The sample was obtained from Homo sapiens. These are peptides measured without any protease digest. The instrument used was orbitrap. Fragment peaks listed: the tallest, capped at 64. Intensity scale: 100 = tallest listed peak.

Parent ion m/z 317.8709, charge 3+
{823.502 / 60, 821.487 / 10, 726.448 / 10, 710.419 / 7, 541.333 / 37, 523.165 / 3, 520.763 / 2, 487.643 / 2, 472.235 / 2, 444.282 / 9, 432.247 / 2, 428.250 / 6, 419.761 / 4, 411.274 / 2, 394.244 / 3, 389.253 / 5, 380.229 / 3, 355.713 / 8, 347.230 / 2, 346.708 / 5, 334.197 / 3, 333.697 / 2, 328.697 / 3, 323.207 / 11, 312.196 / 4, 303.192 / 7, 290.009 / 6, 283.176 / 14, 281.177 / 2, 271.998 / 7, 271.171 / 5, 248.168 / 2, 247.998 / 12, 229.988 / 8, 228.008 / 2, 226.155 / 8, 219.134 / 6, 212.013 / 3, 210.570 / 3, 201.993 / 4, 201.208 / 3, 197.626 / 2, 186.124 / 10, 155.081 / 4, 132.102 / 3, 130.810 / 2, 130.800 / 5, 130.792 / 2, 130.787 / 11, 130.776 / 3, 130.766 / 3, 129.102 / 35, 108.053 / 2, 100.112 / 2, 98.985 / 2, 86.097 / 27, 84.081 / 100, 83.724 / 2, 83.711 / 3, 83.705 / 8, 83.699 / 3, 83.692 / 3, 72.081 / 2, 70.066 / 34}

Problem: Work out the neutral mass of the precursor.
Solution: Subtract 1.00728 from the m/z and multiply the result by 3: 950.591 Da.

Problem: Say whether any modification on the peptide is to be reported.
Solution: The answer is no.

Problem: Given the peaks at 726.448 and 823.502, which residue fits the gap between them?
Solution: The gap amounts to 97.054; the matching residue is proline (P) at residue mass 97.053.

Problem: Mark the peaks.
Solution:
132.102  y1 +L
541.333  y6
726.448  y8 +GK
823.502  y9 +P
226.155  b2 +KP
283.176  b3 +G
411.274  b4 +K
394.244  b4-NH3
197.626  b4-NH3^2
312.196  prec-NH3^3
70.066  Imm-P
72.081  Imm-V
84.081  Imm-K-NH3
86.097  Imm-L/I

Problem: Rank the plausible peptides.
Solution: KPGKVPGVGL [fairly high]